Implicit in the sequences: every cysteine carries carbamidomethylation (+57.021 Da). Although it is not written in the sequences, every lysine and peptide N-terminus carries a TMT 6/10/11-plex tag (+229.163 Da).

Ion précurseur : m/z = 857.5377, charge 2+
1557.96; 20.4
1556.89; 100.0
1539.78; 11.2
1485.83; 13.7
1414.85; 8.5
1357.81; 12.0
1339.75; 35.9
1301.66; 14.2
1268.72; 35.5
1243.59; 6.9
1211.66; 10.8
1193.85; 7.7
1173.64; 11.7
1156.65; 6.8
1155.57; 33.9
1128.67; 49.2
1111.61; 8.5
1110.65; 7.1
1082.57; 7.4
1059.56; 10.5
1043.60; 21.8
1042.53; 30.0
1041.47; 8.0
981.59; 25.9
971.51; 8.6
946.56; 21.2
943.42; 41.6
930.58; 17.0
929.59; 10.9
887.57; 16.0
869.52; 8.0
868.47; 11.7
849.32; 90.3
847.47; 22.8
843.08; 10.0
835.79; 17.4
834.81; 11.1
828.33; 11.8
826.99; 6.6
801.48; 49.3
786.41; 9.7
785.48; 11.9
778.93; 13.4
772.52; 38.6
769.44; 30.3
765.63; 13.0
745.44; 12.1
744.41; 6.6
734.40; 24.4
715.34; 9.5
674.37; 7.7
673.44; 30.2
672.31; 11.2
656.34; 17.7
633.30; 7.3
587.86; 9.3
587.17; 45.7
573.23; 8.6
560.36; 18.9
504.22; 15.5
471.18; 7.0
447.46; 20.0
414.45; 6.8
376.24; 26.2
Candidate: TNQVLGQALLAK
Match confidence: very high
Mods: only the fixed ones; Formula: C71[13C]8H138N18[15N]2O21; Precursor mass error: +3.1 ppm; Intensity explained: 24%; Backbone bonds with an ion: 7 of 11; Source protein: Tryptophan synthase beta chain (trpB, Q8X7B6); Protein's organism: Escherichia coli; Measured neutral mass: 1713.061 Da; Order taken from the database: T1-Q3, G6-Q7, L10-A11
Annotation:
1557.96; 20.4 unknown
1556.89; 100.0 unknown
1539.78; 11.2 unknown
1485.83; 13.7 unknown
1414.85; 8.5 unknown
1357.81; 12.0 unknown
1339.75; 35.9 unknown
1301.66; 14.2 unknown
1268.72; 35.5 unknown
1243.59; 6.9 unknown
1211.66; 10.8 unknown
1193.85; 7.7 unknown
1173.64; 11.7 unknown
1156.65; 6.8 unknown
1155.57; 33.9 unknown
1128.67; 49.2 unknown
1111.61; 8.5 unknown
1110.65; 7.1 unknown
1082.57; 7.4 unknown
1059.56; 10.5 unknown
1043.60; 21.8 y8 13C
1042.53; 30.0 y8
1041.47; 8.0 b8
981.59; 25.9 unknown
971.51; 8.6 unknown
946.56; 21.2 unknown
943.42; 41.6 unknown
930.58; 17.0 unknown
929.59; 10.9 y7
887.57; 16.0 unknown
869.52; 8.0 unknown
868.47; 11.7 unknown
849.32; 90.3 p-NH3(2+)
847.47; 22.8 unknown
843.08; 10.0 unknown
835.79; 17.4 unknown
834.81; 11.1 unknown
828.33; 11.8 unknown
826.99; 6.6 unknown
801.48; 49.3 unknown
786.41; 9.7 unknown
785.48; 11.9 b5
778.93; 13.4 unknown
772.52; 38.6 unknown
769.44; 30.3 unknown
765.63; 13.0 unknown
745.44; 12.1 unknown
744.41; 6.6 y5
734.40; 24.4 unknown
715.34; 9.5 unknown
674.37; 7.7 y4 13C
673.44; 30.2 y4
672.31; 11.2 b4
656.34; 17.7 y4-NH3
633.30; 7.3 unknown
587.86; 9.3 unknown
587.17; 45.7 unknown
573.23; 8.6 b3
560.36; 18.9 y3
504.22; 15.5 unknown
471.18; 7.0 unknown
447.46; 20.0 unknown
414.45; 6.8 unknown
376.24; 26.2 y1

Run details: Sample: Escherichia coli. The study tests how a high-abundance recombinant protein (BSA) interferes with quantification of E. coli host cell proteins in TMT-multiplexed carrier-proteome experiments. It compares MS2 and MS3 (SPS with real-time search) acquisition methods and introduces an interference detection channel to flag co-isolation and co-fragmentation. Recorded for this sample: strain: DH5-alpha; material: cell lysate digest; medium: LB broth. Peptides were produced with trypsin as the protease. Acquisition: CID on Orbitrap Fusion. Fragment tolerance: 0.5 m/z.